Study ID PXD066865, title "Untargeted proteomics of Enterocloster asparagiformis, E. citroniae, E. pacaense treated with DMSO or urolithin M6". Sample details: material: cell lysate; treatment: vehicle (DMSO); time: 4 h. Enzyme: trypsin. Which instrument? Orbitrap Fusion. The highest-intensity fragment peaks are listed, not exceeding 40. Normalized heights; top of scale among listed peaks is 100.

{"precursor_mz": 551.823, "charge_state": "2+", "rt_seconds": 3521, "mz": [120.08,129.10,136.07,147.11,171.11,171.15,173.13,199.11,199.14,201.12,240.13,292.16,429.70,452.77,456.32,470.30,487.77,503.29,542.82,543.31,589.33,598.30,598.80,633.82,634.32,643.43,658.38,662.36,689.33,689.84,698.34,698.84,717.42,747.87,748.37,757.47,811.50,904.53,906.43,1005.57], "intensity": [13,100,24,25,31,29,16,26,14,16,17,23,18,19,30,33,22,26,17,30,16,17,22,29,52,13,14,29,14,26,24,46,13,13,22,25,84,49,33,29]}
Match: PTFNQLVRK [secure, 99%]
Molecular formula: C50H83N15O13
Theoretical neutral mass: 1101.6295 Da
Matched intensity: 37%
Bond coverage: 5 of 8
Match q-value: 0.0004
Order not shown by the fragments: Q5-R8
Assignments: y1 at 147.11, y5 at 643.43, y6 at 757.47, y7 at 904.53, y7++ at 452.77, y8 at 1005.57, y8++ at 503.29, b2 at 199.11, y1-H2O at 129.10, a2 at 171.11, prec-H2O++ at 542.82, prec-NH3++ at 543.31, immonium F at 120.08